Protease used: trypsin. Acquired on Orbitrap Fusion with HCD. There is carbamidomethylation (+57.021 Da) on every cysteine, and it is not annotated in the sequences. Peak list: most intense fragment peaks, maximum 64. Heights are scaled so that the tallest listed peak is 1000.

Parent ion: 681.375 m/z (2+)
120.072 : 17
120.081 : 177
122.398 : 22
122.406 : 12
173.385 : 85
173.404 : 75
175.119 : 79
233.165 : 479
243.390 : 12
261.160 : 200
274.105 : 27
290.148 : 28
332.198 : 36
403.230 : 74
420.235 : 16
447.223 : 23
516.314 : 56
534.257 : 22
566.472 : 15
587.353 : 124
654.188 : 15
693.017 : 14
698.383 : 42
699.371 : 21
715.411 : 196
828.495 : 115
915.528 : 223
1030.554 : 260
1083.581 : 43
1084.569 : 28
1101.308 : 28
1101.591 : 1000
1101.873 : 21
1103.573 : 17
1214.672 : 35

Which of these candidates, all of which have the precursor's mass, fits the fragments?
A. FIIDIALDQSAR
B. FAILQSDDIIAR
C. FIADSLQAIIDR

Choice C (FIADSLQAIIDR).

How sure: confident, 99%
Labelled peaks: y1 at 175.12, y2 at 290.15, y3 at 403.23, y4 at 516.31, y5 at 587.35, y6 at 715.41, y7 at 828.50, y8 at 915.53, y9 at 1030.55, y10 at 1101.59, y11 at 1214.67, b2 at 261.16, b3 at 332.20, b4 at 447.22, b5 at 534.26, y6-NH3 at 698.38, y10-H2O at 1083.58, y10-NH3 at 1084.57, a2 at 233.17, int(ADS) at 274.11, imm. F at 120.08